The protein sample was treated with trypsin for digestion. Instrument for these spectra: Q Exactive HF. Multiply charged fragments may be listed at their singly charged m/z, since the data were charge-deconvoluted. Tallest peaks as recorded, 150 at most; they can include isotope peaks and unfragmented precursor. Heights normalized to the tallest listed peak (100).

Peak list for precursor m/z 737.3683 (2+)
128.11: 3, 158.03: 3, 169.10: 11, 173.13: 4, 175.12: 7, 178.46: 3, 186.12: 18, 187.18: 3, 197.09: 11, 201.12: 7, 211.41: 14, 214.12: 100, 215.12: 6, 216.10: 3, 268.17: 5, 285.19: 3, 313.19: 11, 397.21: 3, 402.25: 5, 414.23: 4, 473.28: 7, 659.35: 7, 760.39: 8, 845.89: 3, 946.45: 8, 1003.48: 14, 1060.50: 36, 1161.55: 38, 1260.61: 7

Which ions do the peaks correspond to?
214.12	b2
1161.55	y13
1060.50	y12
186.12	a2
1003.48	y11
313.19	b3
197.09	b2-NH3
946.45	y10
760.39	y8
201.12	int(VT)
473.28	y5
1260.61	y14
175.12	y1
659.35	y7
215.12	b2 isotope
402.25	y4
173.13	int(VT-CO)
414.23	b4
285.19	a3
397.21	b4-NH3
216.10	int(TGG)

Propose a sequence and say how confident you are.
VNVTGGGETGQ(deam)AGAVR, 0.95

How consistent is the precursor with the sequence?
Error in ppm: +0.1 (calculated m/z 737.3682).

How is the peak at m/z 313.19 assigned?
Peak at m/z 313.19, assigned b3: the first 3 residues (VNV), charge 1+.

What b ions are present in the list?
b2, b3 and b4.